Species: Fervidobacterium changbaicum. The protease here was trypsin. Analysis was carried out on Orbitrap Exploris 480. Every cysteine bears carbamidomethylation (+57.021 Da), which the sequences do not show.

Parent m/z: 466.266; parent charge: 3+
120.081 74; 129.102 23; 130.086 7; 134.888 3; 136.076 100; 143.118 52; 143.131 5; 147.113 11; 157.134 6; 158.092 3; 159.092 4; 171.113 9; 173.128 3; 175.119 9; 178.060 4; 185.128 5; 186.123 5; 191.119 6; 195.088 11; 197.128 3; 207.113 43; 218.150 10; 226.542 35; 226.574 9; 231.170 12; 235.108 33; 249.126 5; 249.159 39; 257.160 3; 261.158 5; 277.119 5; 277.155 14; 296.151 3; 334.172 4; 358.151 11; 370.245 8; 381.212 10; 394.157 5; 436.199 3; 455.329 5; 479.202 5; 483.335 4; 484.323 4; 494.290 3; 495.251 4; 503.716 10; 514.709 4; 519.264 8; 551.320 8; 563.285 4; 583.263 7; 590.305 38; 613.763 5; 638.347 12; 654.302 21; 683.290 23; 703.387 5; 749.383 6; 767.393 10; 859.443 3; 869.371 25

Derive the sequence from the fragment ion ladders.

The neutral mass of the precursor (m/z 466.266, 3+) is 1395.776 Da.

y ions in order from the C-terminus, measured from water plus a proton (19.018):
y1 147.113: +128.095 = K
y2 218.150: +71.037 = A
y3 381.212: +163.062 = Y
y5 551.320: +170.108 = possibly A + V, or G + L/I (order not shown)
y6 638.347: +87.027 = S
y7 767.393: +129.046 = E
Subtract the last y ion from the whole peptide (MH+): 629.39 = an open gap

b ions: N-terminus first, starting mass one proton (1.007):
b2 186.123: +185.116 = possibly G + K (order not shown)
b3 257.160: +71.037 = A
b4 370.245: +113.085 = L/I
b5 483.335: +113.090 = L/I

b 483.335 plus y 767.393 differs from the neutral mass plus two protons by 147.06 = F

Together the steps give (185.116 Da)ALLFES(170.108 Da)YAK, with each open stretch written as its mass. L is written for L/I.

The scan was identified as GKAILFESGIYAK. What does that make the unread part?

185.116 = GK (calculated 185.116)
170.108 = GI (calculated 170.106)
Its calculated mass is 1395.776 Da, and the precursor gives 1395.776.

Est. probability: 99%
Peak identities: 120.081 b3-H2O++; 129.102 y1-H2O; 130.086 y1-NH3; 136.076 imm Y; 147.113 y1; 186.123 b2; 218.150 y2; 257.160 b3; 370.245 b4; 381.212 y3; 483.335 b5; 551.320 y5; 638.347 y6; 749.383 y7-H2O; 767.393 y7